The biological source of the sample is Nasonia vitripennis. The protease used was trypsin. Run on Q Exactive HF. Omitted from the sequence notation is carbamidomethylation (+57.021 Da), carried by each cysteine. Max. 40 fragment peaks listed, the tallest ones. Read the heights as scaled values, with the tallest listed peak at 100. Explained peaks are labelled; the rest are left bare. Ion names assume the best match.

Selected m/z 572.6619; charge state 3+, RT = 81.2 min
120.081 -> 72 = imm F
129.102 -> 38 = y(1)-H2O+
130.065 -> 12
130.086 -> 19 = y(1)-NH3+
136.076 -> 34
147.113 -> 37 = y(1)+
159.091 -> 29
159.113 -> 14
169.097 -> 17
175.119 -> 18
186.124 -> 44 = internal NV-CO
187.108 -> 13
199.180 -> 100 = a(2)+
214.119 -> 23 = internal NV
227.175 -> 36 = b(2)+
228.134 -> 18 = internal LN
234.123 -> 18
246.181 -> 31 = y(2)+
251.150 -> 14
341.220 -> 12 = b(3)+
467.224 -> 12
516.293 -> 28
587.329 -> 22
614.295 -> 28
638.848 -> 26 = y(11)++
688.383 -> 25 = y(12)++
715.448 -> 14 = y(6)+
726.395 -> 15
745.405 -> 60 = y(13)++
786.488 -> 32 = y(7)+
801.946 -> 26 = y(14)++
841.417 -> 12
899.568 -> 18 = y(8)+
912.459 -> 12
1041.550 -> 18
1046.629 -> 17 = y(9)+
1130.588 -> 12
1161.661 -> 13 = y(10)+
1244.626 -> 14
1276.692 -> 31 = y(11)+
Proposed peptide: ILNVDDFLALRAEVK
Conf.: 99%
Mods: none
Theoretical neutral mass: 1714.9618 Da
Intensity explained: 67%
Neutral mass: 1714.964 Da
Residues whose order the peaks leave open: L10-E13